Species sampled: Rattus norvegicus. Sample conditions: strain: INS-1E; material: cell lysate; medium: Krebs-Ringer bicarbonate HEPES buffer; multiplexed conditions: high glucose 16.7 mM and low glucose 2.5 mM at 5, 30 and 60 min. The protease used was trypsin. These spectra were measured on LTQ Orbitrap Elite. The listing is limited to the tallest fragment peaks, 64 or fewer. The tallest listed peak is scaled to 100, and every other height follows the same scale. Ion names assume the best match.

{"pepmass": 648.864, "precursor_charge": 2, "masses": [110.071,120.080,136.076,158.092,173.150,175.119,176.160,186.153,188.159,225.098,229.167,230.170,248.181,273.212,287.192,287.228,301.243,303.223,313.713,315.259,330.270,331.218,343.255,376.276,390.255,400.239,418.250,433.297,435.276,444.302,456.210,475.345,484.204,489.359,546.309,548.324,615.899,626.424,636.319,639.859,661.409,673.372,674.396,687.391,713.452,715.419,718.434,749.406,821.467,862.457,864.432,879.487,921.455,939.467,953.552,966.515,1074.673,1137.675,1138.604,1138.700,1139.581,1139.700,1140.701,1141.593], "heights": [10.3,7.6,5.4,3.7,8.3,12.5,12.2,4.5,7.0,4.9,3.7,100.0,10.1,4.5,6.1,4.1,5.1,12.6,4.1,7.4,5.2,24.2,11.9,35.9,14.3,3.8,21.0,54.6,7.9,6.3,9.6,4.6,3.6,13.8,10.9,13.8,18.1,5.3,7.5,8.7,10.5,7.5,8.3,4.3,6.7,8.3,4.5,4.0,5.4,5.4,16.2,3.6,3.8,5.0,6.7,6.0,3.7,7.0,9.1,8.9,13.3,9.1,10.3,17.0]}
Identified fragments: 376.276 is y1, 433.297 is y2, 548.324 is y3, 661.409 is y4, 966.515 is y6, 331.218 is b1, 418.250 is b2, 636.319 is b3, 749.406 is b4, 864.432 is b5, 921.455 is b6, 862.457 is y5-NH3, 400.239 is b2-H2O, 303.223 is a1, 390.255 is a2, 639.859 is parent-H2O(2+), 230.170 is whole tag
Best match: (+229.16)-TSW(+31.99)LDGK(+229.16) (fairly confident)
Molecular formula: C52[13C]8H95N11[15N]2O18
Protein match: Peptidyl-prolyl cis-trans isomerase B (Ppib, P24368)
Taxon: Rattus norvegicus